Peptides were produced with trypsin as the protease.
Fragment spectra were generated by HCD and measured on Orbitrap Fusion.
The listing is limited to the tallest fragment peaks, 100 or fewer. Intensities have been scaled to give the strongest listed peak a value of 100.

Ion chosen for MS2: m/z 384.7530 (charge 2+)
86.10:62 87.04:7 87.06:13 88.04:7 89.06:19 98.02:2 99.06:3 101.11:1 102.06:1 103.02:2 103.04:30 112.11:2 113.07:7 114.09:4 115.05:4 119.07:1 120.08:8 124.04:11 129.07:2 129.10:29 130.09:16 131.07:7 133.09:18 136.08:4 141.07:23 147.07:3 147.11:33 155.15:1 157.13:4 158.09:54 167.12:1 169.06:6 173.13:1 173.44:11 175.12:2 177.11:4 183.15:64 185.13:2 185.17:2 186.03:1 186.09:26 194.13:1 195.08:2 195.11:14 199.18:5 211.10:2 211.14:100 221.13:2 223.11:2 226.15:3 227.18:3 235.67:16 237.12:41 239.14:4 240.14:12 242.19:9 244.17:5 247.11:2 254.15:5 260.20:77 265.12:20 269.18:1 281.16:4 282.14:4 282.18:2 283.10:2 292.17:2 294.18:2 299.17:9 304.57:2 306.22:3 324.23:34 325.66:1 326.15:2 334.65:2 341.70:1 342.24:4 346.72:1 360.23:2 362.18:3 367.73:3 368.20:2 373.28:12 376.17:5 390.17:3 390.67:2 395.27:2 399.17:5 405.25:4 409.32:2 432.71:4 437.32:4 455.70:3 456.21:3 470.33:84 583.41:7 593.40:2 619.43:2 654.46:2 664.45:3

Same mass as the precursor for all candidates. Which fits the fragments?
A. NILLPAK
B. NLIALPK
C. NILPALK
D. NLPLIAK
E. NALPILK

NALPILK, listed as E.

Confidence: 99%
Annotated peaks:
147.11	y_1
260.20	y_2
373.28	y_3
470.33	y_4
235.67	y_4++
583.41	y_5
654.46	y_6
186.09	b_2
299.17	b_3
129.10	y_1-H2O
130.09	y_1-NH3
242.19	y_2-H2O
169.06	b_2-NH3
281.16	b_3-H2O
282.14	b_3-NH3
87.06	a_1
158.09	a_2
157.13	int AL-CO
183.15	int LP-CO
185.13	int AL
199.18	int IL-CO
211.14	int LP
227.18	int IL
282.18	int ALP
324.23	int LPI
395.27	int ALPI
86.10	immonium L/I
101.11	immonium K